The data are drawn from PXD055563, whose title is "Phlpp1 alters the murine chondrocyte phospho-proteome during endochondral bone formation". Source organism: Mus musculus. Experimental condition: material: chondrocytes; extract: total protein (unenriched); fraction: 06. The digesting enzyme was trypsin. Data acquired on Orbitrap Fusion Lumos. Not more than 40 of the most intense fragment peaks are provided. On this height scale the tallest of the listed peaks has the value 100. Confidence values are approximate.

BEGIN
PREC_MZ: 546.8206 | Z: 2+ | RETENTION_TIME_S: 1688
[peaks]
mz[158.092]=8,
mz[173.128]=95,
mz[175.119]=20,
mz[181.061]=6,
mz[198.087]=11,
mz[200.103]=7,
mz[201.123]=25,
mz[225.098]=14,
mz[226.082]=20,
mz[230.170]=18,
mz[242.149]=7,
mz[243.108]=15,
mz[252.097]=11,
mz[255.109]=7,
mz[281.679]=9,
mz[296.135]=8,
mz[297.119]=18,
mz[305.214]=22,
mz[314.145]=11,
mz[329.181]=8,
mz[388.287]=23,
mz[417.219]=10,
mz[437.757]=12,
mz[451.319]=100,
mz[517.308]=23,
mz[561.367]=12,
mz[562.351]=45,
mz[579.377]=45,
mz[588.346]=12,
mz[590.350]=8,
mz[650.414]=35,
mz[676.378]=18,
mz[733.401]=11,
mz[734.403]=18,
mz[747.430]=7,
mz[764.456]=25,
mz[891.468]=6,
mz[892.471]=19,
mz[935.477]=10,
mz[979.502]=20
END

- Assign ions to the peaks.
  173.128 is a(2), 200.103 is AQ internal, 201.123 is b(2), 242.149 is LQ internal, 243.108 is QN internal, 305.214 is intact tag, 314.145 is QNA internal, 329.181 is b(3), 451.319 is y(1), 561.367 is y(2)-H2O, 562.351 is y(2)-NH3, 579.377 is y(2), 650.414 is y(3), 747.430 is y(4)-NH3, 764.456 is y(4)

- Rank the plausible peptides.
  SLQNAQK[TMTpro]
Match confidence: 0.99

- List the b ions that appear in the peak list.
  b2 and b3.